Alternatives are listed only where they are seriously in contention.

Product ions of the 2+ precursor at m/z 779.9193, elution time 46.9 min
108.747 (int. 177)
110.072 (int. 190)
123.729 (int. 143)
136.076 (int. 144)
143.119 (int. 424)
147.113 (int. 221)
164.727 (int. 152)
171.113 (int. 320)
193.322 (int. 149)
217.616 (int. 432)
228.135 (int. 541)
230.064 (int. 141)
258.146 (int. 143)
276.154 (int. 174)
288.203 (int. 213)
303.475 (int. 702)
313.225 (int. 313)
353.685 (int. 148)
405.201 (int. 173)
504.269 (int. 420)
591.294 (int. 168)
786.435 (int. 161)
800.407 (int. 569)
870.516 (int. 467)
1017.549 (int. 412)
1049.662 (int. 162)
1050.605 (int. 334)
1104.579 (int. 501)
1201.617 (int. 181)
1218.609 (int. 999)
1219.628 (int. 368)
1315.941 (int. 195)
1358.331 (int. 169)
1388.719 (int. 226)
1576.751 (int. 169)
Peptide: AVGINSGETLIVEEK 0.99
Mods: none; Calculated monoisotopic mass: 1557.8250 Da; Explained intensity: 44%; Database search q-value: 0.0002; Source protein: Ubiquitin thioesterase Otu1 (Yod1, Q9VRJ9); Protein positions: 69-83; Protein's organism: Drosophila melanogaster; Residues the ladder does not order: A1-V2, G7-I11
Fragment matches:
ion	m/z
a2	143.119
y1	147.113
b2	171.113
b3	228.135
y2-H2O	258.146
y2	276.154
y3	405.201
y4	504.269
y9	1017.549
y10	1104.579
y11	1218.609
y13	1388.719

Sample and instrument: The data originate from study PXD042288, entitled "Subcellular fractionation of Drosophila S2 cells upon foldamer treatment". The sample originates from Drosophila melanogaster. For digestion, trypsin was used. Instrument and fragmentation method: Q Exactive HF, HCD.